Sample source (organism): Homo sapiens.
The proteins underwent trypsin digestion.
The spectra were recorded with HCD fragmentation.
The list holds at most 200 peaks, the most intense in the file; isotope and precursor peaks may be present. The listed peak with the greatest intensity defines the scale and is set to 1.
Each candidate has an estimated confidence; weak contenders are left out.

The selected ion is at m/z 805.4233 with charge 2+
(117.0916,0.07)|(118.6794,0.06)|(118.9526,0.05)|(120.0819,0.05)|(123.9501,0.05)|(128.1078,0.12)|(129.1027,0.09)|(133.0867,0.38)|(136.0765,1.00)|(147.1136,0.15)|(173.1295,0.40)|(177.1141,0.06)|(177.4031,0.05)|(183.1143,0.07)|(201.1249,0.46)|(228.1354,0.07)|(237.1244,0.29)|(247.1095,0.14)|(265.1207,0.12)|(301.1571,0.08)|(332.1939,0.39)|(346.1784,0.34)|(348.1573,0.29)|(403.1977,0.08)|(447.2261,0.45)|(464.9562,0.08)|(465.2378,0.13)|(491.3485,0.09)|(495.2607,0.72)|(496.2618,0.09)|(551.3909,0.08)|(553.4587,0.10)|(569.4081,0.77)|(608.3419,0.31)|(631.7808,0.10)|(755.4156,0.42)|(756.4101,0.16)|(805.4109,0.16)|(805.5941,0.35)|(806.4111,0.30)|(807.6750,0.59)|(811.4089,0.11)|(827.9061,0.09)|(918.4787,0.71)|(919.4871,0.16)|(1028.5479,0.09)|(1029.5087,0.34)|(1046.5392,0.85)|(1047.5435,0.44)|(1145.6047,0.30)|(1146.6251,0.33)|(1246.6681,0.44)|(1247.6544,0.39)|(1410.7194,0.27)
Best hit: VTYTVQYFIYGQK - high
Error: +8.2 ppm
Share of listed intensity explained: 62%
Cleavages seen: 10 of 12
Protein match: Interleukin-20 receptor subunit alpha (IL20RA, Q9UHF4)
Taxon: Homo sapiens
Precursor neutral mass: 1608.832 Da
Residues whose order the peaks leave open: V1-T2, G11-Q12
Matched peaks: 120.0819 is Imm-F, 129.1027 is y1-H2O, 136.0765 is Imm-Y, 147.1136 is y1, 173.1295 is a2, 183.1143 is b2-H2O, 201.1249 is b2, 228.1354 is int. VQ, 237.1244 is int. TY-CO, 247.1095 is int. TY-H2O, 265.1207 is int. TY, 332.1939 is y3, 346.1784 is b3-H2O, 447.2261 is b4-H2O, 465.2378 is b4, 495.2607 is y4, 496.2618 is y4 iso1, 608.3419 is y5, 755.4156 is y6, 918.4787 is y7, 919.4871 is y7 iso1, 1029.5087 is y8-NH3, 1046.5392 is y8, 1047.5435 is y8 iso1, 1145.6047 is y9, 1246.6681 is y10